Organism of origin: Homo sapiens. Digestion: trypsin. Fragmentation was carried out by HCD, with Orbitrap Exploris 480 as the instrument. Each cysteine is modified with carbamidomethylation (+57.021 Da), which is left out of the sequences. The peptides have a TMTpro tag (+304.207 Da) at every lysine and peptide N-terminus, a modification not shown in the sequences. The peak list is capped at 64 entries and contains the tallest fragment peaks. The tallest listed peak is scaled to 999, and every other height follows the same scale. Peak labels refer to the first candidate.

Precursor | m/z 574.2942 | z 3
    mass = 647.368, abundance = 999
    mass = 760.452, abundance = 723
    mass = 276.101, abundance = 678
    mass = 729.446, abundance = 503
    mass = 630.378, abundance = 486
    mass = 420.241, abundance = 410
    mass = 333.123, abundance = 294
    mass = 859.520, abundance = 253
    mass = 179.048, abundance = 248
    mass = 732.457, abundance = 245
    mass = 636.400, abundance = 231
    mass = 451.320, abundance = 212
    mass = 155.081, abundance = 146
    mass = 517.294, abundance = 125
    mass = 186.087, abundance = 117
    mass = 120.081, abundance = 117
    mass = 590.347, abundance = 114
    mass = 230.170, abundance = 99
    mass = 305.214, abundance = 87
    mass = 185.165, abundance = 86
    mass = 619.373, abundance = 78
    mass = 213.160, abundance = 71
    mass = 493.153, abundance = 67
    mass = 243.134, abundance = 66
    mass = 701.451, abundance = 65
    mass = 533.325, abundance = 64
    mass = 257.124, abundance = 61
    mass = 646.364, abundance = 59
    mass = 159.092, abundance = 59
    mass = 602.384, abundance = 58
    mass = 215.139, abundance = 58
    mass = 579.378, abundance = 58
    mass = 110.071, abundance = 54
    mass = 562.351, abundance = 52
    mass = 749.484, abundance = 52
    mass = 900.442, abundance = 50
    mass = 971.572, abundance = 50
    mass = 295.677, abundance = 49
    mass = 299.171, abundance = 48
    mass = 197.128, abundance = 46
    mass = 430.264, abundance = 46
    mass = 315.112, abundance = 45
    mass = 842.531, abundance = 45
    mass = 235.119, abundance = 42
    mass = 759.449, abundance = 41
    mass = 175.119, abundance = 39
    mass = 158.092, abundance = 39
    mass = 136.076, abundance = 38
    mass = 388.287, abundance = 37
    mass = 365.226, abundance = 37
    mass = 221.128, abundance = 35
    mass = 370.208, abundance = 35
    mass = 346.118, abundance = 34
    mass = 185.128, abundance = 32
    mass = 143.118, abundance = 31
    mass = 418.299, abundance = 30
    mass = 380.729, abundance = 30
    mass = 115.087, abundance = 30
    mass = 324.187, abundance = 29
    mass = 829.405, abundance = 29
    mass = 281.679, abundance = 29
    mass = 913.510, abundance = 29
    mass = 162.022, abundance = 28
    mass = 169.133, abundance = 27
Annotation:
m/z 179.048: y1+ +C
m/z 276.101: y2+ +P
m/z 333.123: y3+ +G
m/z 493.153: y4+ +C
m/z 420.241: b1+ +D
m/z 533.325: b2+ +L
m/z 590.347: b3+ +G
m/z 647.368: b4+ +G
m/z 760.452: b5+ +I
m/z 859.520: b6+ +V
m/z 315.112: y3-H2O+
m/z 562.351: a3+
m/z 619.373: a4+
m/z 732.457: a5+
m/z 155.081: int. GP
m/z 158.092: int. AN-CO
m/z 185.128: int. LA
m/z 185.165: int. IV-CO
m/z 186.087: int. AN
m/z 213.160: int. IV
m/z 257.124: int. ANA
m/z 299.171: int. LAN
m/z 346.118: int. NAC
m/z 370.208: int. LANA
m/z 305.214: tag ion
Top hit: DLGGIVLANACGPC
Probability: 0.99
Share of listed intensity explained: 62% | From protein: Aconitate hydratase, mitochondrial (ACO2, Q99798) | Measured neutral mass: 1719.861 Da | Residues whose order the peaks leave open: L7-A10